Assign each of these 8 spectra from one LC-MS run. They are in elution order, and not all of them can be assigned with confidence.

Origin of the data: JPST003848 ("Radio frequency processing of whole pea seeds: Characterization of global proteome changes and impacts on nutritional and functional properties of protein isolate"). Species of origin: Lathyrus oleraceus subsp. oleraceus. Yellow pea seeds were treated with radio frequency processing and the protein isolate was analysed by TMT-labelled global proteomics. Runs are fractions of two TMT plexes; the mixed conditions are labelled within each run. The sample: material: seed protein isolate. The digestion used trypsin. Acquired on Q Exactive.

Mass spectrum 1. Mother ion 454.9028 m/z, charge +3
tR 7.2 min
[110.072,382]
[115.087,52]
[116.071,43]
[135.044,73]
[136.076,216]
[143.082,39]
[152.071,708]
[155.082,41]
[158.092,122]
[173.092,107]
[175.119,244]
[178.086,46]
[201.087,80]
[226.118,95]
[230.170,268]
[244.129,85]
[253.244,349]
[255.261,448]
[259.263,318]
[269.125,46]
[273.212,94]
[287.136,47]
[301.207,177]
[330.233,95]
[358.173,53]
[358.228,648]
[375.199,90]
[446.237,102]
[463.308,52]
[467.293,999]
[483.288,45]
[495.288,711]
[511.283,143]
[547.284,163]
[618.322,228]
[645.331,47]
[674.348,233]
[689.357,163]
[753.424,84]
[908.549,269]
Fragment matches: 175.119: y1 +R | 375.199: y3 +AE | 446.237: y4 +A | 547.284: y5 +T | 618.322: y6 +A | 689.357: y7 +A | 301.207: b1 +(+229.16)-A | 358.228: b2 +G | 511.283: b3 +H(+15.99) | 674.348: b4 +Y | 158.092: y1-NH3 | 287.136: y2-NH3 | 358.173: y3-NH3 | 273.212: a1 | 330.233: a2 | 483.288: a3 | 226.118: int. AAT-H2O | 244.129: int. AAT | 110.072: Imm-H | 136.076: Imm-Y | 230.170: tag ion
Proposed peptide: (+229.16)-AGH(+15.99)YAATAAER 0.70

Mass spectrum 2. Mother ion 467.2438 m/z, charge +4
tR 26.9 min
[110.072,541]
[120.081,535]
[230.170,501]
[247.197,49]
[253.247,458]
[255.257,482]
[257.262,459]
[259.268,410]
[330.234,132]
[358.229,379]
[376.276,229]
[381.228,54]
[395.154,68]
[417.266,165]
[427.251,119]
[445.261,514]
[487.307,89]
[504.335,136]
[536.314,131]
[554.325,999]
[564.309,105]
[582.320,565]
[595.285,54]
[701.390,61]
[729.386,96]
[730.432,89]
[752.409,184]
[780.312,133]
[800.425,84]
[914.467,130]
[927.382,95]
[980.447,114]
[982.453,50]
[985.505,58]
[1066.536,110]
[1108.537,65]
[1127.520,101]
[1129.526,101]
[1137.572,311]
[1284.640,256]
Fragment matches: 376.276: y1 +K(+229.16) | 504.335: y2 +Q | 730.432: y4 +PE | 1066.536: y7 +NAE(+21.98) | 1137.572: y8 +A | 1284.640: y9 +F | 358.229: b1 +(+229.16)-Q | 445.261: b2 +S | 582.320: b3 +H | 729.386: b4 +F | 800.425: b5 +A | 914.467: b6 +N | 985.505: b7 +A | 487.307: y2-NH3 | 427.251: b2-H2O | 564.309: b3-H2O | 330.234: a1 | 417.266: a2 | 554.325: a3 | 701.390: a4 | 110.072: Imm-H | 120.081: Imm-F | 230.170: tag ion
Proposed peptide: (+229.16)-QSHFANAEPEQK(+229.16) with a sodium ion in place of a proton (+21.982 Da); the site is not settled 0.90
Taxon: Pisum sativum

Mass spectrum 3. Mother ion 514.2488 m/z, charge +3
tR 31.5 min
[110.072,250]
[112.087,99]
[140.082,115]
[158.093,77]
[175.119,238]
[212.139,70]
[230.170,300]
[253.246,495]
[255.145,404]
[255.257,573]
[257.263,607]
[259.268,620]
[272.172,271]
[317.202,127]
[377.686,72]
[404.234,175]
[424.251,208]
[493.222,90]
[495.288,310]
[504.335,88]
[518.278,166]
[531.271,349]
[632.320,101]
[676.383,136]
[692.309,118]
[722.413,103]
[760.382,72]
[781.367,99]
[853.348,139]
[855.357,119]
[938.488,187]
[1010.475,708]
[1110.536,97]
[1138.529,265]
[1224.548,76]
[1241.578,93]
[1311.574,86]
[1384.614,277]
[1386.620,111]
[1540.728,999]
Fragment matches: 175.119: y1 +R | 272.172: y2 +P | 531.271: y4 +QM | 781.367: y6 +LD(+21.98) | 1224.548: y10 | 317.202: b1 +(+229.16)-S | 404.234: b2 +S | 518.278: b3 +N | 632.320: b4 +N | 760.382: b5 +Q | 1010.475: b7 +LD(+21.98) | 1138.529: b8 +Q | 158.093: y1-NH3 | 255.145: y2-NH3 | 1110.536: a8 | 1540.728: precursor | 112.087: Imm-R-NH3 | 230.170: tag ion
Proposed peptide: (+229.16)-SSNNQLDQMPR plus a sodium ion in place of a proton (+21.982 Da), site not determined 0.90

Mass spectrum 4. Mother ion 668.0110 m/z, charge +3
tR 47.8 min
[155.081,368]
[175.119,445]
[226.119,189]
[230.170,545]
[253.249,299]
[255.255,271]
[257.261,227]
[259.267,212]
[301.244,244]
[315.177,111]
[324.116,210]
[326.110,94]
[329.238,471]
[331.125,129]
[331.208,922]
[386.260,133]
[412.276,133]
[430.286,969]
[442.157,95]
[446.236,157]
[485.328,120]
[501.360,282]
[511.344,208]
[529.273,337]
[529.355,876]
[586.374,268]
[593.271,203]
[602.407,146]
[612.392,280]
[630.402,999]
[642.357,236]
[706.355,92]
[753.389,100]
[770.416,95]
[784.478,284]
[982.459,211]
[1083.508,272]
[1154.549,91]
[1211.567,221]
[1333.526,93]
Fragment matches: 175.119: y1 +R | 331.208: y3 +GV | 446.236: y4 +D | 593.271: y5 +M(+15.99) | 706.355: y6 +I | 329.238: b1 +(+229.16)-V | 430.286: b2 +T | 529.355: b3 +V | 630.402: b4 +T | 784.478: b6 +PG | 529.273: y5-CH4SO | 642.357: y6-CH4SO | 770.416: y7-CH4SO | 1083.508: y10-CH4SO | 1154.549: y11-CH4SO | 1211.567: y12-CH4SO | 412.276: b2-H2O | 511.344: b3-H2O | 612.392: b4-H2O | 301.244: a1 | 501.360: a3 | 602.407: a4 | 155.081: int. PG | 226.119: int. PGA | 442.157: int. T(-18.01)DDQ | 230.170: tag ion
Proposed peptide: (+229.16)-VTVTPGAT(-18.01)DDQIM(+15.99)DGVR 0.30; or (+229.16)-VTVTPGATD(-18.01)DQIM(+15.99)DGVR 0.30; or (+229.16)-VTVTPGATDD(-18.01)QIM(+15.99)DGVR 0.30

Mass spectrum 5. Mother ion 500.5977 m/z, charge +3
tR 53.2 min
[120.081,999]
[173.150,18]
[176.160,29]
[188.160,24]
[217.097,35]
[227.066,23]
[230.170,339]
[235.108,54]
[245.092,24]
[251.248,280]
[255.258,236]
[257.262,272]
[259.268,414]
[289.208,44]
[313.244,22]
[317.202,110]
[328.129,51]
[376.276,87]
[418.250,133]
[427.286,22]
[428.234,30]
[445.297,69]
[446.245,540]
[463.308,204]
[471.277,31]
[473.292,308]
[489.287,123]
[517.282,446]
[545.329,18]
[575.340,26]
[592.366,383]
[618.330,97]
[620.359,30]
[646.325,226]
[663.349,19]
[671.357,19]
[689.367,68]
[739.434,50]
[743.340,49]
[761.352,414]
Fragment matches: 376.276: y1 +K(+229.16) | 445.297: y2 +S(-18.01) | 592.366: y3 +F | 739.434: y4 +F | 317.202: b1 +(+229.16)-S | 446.245: b2 +E | 517.282: b3 +A | 646.325: b4 +E | 761.352: b5 +D | 427.286: y2-H2O | 575.340: y3-NH3 | 428.234: b2-H2O | 743.340: b5-H2O | 289.208: a1 | 418.250: a2 | 489.287: a3 | 618.330: a4 | 217.097: int. FS(-18.01) | 120.081: Imm-F | 230.170: tag ion
Proposed peptide: (+229.16)-SEAEDFFS(-18.01)K(+229.16) 0.85
Bond coverage: 8 of 8

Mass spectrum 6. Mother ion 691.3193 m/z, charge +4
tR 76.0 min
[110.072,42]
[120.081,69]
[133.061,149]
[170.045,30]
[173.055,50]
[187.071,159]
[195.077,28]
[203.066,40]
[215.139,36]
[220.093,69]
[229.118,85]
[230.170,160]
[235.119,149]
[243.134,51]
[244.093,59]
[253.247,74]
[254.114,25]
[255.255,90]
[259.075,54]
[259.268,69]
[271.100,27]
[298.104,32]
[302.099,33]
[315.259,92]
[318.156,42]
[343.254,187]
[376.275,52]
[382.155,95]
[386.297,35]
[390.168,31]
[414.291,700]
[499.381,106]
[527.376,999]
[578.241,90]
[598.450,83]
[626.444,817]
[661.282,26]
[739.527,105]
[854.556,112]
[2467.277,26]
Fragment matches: 133.061: y1 +N | 220.093: y2 +S | 578.241: y6 | 343.254: b1 +[+229.1629]-I | 414.291: b2 +A | 527.376: b3 +L | 626.444: b4 +V | 739.527: b5 +I | 854.556: b6 +D | 203.066: y2-NH3 | 315.259: a1 | 386.297: a2 | 499.381: a3 | 598.450: a4 | 173.055: int. DG | 187.071: int. GE | 215.139: int. EL-CO | 229.118: int. ID | 235.119: int. PH | 243.134: int. EL | 244.093: int. GEG | 302.099: int. DGE | 110.072: Imm-H | 230.170: tag ion
Proposed peptide: [+229.1629]-IALVIDGEGELEMAC[+45.9877]PHMPSSSSN 0.90
Taxon: Pisum sativum

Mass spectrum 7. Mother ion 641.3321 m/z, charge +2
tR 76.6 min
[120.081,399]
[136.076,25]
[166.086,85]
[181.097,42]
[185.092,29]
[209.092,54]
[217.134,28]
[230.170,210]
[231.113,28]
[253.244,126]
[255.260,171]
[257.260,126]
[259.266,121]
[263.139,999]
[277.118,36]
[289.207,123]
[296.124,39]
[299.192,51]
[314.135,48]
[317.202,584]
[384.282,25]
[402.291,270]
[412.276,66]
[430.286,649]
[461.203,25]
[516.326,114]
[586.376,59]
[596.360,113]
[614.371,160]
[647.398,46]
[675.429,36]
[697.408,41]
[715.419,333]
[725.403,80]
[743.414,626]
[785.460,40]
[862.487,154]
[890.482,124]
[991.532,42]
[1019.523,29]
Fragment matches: 166.086: y1 +F | 263.139: y2 +P | 317.202: b1 +(+229.16)-S | 430.286: b2 +L | 614.371: b4 +PS | 743.414: b5 +E | 890.482: b6 +F | 1019.523: b7 +E | 412.276: b2-H2O | 596.360: b4-H2O | 725.403: b5-H2O | 289.207: a1 | 402.291: a2 | 586.376: a4 | 715.419: a5 | 862.487: a6 | 991.532: a7 | 185.092: int. PS | 277.118: int. EF | 296.124: int. PSE-H2O | 314.135: int. PSE | 461.203: int. PSEF | 120.081: Imm-F | 230.170: tag ion
Proposed peptide: (+229.16)-SLPSEFEPF 0.99
Bond coverage: 7 of 8

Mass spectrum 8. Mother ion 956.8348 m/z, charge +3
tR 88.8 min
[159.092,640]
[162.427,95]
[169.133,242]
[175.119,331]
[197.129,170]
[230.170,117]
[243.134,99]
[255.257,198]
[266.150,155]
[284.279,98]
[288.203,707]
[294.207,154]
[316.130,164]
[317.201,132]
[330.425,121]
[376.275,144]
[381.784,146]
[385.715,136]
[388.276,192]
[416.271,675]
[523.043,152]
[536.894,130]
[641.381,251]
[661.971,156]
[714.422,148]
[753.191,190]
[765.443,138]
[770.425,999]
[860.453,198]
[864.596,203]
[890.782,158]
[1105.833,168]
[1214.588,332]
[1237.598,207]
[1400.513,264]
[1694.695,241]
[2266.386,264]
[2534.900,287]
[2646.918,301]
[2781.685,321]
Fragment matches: 175.119: y1 +R | 288.203: y2 +L | 860.453: y8 | 317.201: b1 +(+229.16)-S | 416.271: b2 +V | 641.381: b4 +PQ | 770.425: b5 +E | 1214.588: b8 +WEE | 388.276: a2 | 169.133: int. VP-CO | 197.129: int. VP | 243.134: int. EI | 316.130: int. EW | 159.092: Imm-W | 230.170: tag ion
Proposed peptide: (+229.16)-SVPQEWEEVPVSIADLGGTEIDLR 0.90
Bond coverage: 8 of 23; Taxon: Pisum sativum